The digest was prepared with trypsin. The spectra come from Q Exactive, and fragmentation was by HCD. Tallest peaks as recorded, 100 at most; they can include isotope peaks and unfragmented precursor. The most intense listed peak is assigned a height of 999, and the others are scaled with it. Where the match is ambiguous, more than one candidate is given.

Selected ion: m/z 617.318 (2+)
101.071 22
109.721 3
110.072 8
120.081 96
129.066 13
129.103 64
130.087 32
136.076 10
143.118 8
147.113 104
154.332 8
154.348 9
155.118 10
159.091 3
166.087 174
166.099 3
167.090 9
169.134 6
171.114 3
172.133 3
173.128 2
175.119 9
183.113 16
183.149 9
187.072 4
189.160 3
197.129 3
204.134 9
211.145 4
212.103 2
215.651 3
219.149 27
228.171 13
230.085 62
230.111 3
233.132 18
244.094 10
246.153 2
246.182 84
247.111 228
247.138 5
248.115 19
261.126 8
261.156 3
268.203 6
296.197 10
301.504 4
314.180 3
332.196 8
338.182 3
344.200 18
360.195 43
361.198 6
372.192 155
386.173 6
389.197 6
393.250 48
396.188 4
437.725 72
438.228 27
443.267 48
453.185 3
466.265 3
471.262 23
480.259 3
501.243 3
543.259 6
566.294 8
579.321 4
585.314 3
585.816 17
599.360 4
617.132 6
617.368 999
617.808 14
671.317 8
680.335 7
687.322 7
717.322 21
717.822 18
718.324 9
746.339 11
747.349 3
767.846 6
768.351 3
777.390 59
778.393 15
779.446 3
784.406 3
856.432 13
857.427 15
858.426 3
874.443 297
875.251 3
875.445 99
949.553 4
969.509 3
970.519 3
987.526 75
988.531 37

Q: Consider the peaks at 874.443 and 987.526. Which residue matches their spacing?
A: The difference is 113.083, which corresponds to leucine or isoleucine (L/I), residue mass 113.084.

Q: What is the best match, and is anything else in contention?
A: VM(+15.99)LPPNSFQGK, almost certain, 99%

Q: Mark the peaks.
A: imm(Q) 101.07, imm(F) 120.08, y1-H2O 129.10, y1-NH3 130.09, y1 147.11, b2-CH4SO 183.11, internal LP-CO 183.15, y2 204.13, internal LP 211.15, internal PN 212.10, internal M(+15.99)L-CO 233.13, b2 247.11, b2+i 248.12, internal M(+15.99)L 261.13, b3-CH4SO 296.20, y3-H2O 314.18, y3 332.20, b3 360.20, b3+i 361.20, y7^2 389.20, b4-CH4SO 393.25, internal PPNS 396.19, y8^2 437.73, y8^2+i 438.23, internal PPNSF 543.26, y5 566.29, internal PPNSFQ 671.32, y6 680.34, y7 777.39, y7+i 778.39, y8-H2O 856.43, y8 874.44, y8+i 875.45, y9-H2O 969.51, y9-H2O+i 970.52, y9 987.53, y9+i 988.53

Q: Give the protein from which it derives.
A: 2,4-dienoyl-CoA reductase [(3E)-enoyl-CoA-producing], mitochondrial (DECR1, A0A8V0YG03, Gallus gallus), residues 78 to 88.